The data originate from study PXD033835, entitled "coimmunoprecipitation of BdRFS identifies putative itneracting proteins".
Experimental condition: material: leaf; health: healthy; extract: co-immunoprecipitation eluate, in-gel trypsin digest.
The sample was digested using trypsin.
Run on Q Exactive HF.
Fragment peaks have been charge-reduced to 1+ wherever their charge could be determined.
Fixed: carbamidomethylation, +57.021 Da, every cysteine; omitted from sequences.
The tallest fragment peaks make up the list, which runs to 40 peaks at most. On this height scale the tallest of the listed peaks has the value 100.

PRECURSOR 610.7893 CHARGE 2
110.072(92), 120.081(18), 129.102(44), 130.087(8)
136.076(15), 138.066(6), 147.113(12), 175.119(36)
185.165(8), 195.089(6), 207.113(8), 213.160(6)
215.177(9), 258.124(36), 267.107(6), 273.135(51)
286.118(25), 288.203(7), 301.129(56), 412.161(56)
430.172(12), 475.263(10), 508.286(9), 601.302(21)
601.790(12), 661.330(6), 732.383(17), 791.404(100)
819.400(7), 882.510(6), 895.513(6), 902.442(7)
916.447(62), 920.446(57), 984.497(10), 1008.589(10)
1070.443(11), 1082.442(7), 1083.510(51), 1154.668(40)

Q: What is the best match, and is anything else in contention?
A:
  HYEPGEYVAR, 0.99

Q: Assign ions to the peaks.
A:
- y1, 175.119
- y4, 508.286
- y7, 791.404
- y8, 920.446
- y9, 1083.510
- b2, 301.129
- b3, 430.172
- y8-H2O, 902.442
- b3-H2O, 412.161
- a2, 273.135
- imm H, 110.072
- imm Y, 136.076

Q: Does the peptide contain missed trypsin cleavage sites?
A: None were missed.

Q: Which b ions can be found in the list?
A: b2 and b3.

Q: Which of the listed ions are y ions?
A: y1, y4, y7, y8 and y9.

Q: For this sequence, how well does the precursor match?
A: Calculation gives m/z 610.7884, hence an error of +1.5 ppm.